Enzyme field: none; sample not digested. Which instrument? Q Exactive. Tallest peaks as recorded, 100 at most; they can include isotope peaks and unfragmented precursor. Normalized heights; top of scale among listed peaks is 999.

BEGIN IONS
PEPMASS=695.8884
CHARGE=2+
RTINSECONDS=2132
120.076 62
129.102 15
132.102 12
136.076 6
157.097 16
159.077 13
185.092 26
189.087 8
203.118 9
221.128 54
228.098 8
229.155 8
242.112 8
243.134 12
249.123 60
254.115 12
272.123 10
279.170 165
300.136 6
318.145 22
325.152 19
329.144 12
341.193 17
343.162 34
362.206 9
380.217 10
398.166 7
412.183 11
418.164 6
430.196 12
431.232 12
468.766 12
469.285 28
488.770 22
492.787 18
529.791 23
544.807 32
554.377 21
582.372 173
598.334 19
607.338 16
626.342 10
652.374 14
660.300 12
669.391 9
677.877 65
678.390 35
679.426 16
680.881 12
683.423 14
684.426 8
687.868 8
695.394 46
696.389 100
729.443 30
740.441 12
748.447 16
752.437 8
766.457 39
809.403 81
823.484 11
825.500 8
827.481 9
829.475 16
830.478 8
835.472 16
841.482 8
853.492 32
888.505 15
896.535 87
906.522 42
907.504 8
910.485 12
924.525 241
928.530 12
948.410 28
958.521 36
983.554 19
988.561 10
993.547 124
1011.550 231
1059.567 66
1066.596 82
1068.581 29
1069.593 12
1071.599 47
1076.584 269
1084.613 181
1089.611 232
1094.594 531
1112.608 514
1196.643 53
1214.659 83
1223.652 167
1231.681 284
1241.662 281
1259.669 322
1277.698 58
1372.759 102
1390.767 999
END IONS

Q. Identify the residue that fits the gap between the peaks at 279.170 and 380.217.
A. Observed 101.047, residue mass 101.048, matched to threonine (T).

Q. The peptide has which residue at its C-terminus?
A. L/I, that is, leucine or isoleucine.

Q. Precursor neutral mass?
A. From (m/z − 1.00728) × 2 we get 1389.762 Da.

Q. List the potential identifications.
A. SPRKLPSSASTFL
Confidence in the match: confident

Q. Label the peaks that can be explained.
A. 132.10 is y1 | 157.10 is a2 | 159.08 is internal SA | 185.09 is b2 | 189.09 is internal ST | 221.13 is internal TF-CO | 249.12 is internal TF | 254.12 is internal PSS-H2O | 272.12 is internal PSS | 279.17 is y2 | 341.19 is b3 | 343.16 is internal PSSA | 362.21 is y3-H2O | 380.22 is y3 | 430.20 is internal PSSAS | 469.29 is b4 | 554.38 is a5 | 582.37 is b5 | 652.37 is y12 2+ | 679.43 is b6 | 748.45 is b7-H2O | 766.46 is b7 | 809.40 is y8 | 835.47 is b8-H2O | 853.49 is b8 | 896.54 is a9 | 906.52 is b9-H2O | 907.50 is b9-NH3 | 924.53 is b9 | 993.55 is b10-H2O | 1011.55 is b10 | 1084.61 is a11 | 1094.59 is b11-H2O | 1112.61 is b11 | 1231.68 is a12 | 1241.66 is b12-H2O | 1259.67 is b12 | 1390.77 is precursor